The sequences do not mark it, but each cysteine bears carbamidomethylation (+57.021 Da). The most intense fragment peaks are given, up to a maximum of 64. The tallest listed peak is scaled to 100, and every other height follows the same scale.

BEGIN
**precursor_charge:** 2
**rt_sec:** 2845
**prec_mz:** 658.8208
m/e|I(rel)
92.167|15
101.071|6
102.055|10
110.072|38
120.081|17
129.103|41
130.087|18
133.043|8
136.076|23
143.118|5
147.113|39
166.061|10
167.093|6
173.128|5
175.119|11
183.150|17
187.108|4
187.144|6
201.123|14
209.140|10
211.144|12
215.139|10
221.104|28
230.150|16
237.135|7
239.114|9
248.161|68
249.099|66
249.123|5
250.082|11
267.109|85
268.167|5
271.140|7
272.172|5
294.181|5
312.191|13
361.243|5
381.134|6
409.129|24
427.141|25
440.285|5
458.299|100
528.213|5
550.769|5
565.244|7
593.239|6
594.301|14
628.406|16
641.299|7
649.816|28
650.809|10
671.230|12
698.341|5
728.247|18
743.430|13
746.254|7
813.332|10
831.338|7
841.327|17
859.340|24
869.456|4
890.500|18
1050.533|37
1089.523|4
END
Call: EHCFDGIPITK - secure, 99%
Elemental formula: C58H89N15O18S
Calculated monoisotopic mass: 1315.6231 Da
Precursor mass error: +3.0 ppm
Backbone bonds with an ion: 10 of 10
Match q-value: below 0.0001
From protein: Coronin-2B (Coro2b, Q8BH44)
Position in protein: 28-38
Species: Mus musculus
Neutral mass: 1315.627 Da
Residues whose order the peaks leave open: none
Identified fragments:
147.11,y1
248.16,y2
361.24,y3
458.30,y4
628.41,y6
743.43,y7
890.50,y8
1050.53,y9
594.30,y10 2+
267.11,b2
427.14,b3
746.25,b6
859.34,b7
129.10,y1-H2O
130.09,y1-NH3
230.15,y2-H2O
440.29,y4-H2O
249.10,b2-H2O
409.13,b3-H2O
671.23,b5-H2O
728.25,b6-H2O
841.33,b7-H2O
102.06,a1
239.11,a2
649.82,p-H2O 2+
183.15,IP-CO internal
187.14,IT-CO internal
211.14,IP internal
215.14,IT internal
268.17,GIP internal
294.18,PIT-H2O internal
312.19,PIT internal
110.07,Imm-H
120.08,Imm-F
133.04,Imm-C(cam)

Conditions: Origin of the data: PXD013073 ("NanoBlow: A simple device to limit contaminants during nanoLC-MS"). The sample originates from Mus musculus. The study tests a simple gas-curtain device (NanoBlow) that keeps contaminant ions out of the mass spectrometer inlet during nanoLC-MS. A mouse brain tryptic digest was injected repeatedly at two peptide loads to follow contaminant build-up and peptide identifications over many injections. Recorded for this sample: material: brain tryptic digest; dose: 100 ng peptide injected. The digestion used trypsin. MS/MS on Q Exactive, fragmentation by HCD.